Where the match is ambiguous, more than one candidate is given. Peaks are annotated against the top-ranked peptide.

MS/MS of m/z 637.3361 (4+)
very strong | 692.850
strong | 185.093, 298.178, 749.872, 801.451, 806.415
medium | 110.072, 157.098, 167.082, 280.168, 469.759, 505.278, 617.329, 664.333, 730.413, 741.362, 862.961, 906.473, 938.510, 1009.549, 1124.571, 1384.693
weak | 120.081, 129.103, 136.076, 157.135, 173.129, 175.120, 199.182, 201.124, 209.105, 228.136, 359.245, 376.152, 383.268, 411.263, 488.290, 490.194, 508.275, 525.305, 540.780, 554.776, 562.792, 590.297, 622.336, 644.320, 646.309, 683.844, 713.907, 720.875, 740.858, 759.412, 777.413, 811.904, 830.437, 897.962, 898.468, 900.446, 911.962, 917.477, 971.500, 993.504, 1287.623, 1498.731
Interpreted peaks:
110.07: Imm-H
120.08: Imm-F
136.08: Imm-Y
175.12: y1
646.31: y5
664.33: b13++
720.88: b14++
759.41: y6
777.41: b15++
830.44: y7
993.50: y8
Proposed sequence: HRTAFAGATTGQQLLYALDEQVR [probable, 90%]
Precursor error: +4.5 ppm | Explained intensity: 10% | Bond coverage: 7 of 22 | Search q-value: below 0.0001 | From protein: succinate dehydrogenase (DEACI_2530, A0A8S0X5Q6) | Residues: 120-142 | Protein's organism: Acididesulfobacillus acetoxydans | Order taken from the database: H1-Q13, D19-V22

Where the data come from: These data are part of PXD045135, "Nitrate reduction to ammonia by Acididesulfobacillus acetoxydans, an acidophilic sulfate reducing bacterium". The sample material stems from Acididesulfobacillus acetoxydans. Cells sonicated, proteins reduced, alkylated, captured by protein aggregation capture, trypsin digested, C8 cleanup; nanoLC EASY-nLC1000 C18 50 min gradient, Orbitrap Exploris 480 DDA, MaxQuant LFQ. Recorded for this sample: strain: DSM 29876; material: cells; medium: anoxic basal medium with glycerol and yeast extract; time: mid-exponential phase; treatment: nitrate as electron acceptor (20 mM nitrate). Digestion: trypsin. Instrument: Orbitrap Exploris 480, HCD.